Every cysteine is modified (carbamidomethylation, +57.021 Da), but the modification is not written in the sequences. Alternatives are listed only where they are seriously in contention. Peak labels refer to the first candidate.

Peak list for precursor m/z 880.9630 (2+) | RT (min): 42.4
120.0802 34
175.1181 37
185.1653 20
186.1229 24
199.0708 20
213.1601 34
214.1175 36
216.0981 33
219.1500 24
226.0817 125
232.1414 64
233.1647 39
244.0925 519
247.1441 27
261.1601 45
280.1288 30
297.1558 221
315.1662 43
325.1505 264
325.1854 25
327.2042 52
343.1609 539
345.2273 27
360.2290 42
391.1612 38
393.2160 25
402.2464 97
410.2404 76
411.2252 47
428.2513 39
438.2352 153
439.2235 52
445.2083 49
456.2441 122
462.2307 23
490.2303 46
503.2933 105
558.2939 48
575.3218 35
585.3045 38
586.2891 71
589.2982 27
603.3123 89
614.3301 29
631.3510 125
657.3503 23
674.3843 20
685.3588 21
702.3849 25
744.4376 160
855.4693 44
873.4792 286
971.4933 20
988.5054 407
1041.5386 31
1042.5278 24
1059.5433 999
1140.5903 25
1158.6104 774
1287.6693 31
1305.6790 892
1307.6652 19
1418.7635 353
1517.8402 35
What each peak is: y1 +R (175.12); y2 +G (232.14); y3 +L (345.23); y4 +G (402.25); y5 +T (503.29); y6 +Q (631.35); y7 +I (744.44); y8 +E (873.48); y9 +D (988.51); y10 +A (1059.54); y11 +V (1158.61); y12 +F (1305.68); y13 +L (1418.76); y14 +V (1517.84); b2 +EN (244.09); b3 +V (343.16); b4 +L (456.24); b5 +F (603.31); b6 +V (702.38); y6-NH3 (614.33); y8-H2O (855.47); y10-H2O (1041.54); y11-H2O (1140.59); y12-H2O (1287.67); b2-H2O (226.08); b3-H2O (325.15); b4-H2O (438.24); b4-NH3 (439.22); b5-H2O (585.30); b5-NH3 (586.29); b6-NH3 (685.36); a2 (216.10); a3 (315.17); a4 (428.25); a5 (575.32); a6 (674.38); int VL-CO (185.17); int NV-CO (186.12); int VL (213.16); int NV (214.12); int FV-CO (219.15); int LF-CO (233.16); int FV (247.14); int LF (261.16); int NVL (327.20); int VLF (360.23); F immonium (120.08)
Candidate: ENVLFVADEIQTGLGR
Conf.: 0.99
Mass error: +0.6 ppm
Bonds covered: 14 of 15
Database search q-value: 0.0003
Observed mass: 1759.911 Da

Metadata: Proteins were digested with trypsin. These are HCD spectra acquired on Q Exactive HF.